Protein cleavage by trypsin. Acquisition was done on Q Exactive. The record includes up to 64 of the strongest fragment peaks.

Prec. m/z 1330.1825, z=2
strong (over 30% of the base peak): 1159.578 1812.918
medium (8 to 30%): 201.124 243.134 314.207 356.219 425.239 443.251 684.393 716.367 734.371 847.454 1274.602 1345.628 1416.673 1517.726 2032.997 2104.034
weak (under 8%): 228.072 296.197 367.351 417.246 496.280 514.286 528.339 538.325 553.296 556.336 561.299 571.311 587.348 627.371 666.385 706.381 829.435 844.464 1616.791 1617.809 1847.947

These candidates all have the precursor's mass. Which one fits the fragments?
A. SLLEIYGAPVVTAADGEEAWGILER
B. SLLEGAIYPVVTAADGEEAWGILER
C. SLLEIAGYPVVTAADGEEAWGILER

C fits best. In terms of matched b and y ions, the counts are 16 for A, 16 for B and 19 for C.

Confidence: 99%
Peak annotations: 1812.918 y17, 1159.578 y10, 1517.726 y14, 1345.628 y12, 1274.602 y11, 443.251 b4, 2032.997 y19, 356.219 internal LLE, 243.134 internal LE, 847.454 b8, 684.393 b7, 201.124 b2, 314.207 b3, 2104.034 y20, 425.239 b4-H2O, 1416.673 y13, 587.348 y5, 627.371 b6, 417.246 y3, 538.325 b5-H2O, 666.385 b7-H2O, 844.464 y7, 1616.791 y15, 556.336 b5, 528.339 a5, 296.197 b3-H2O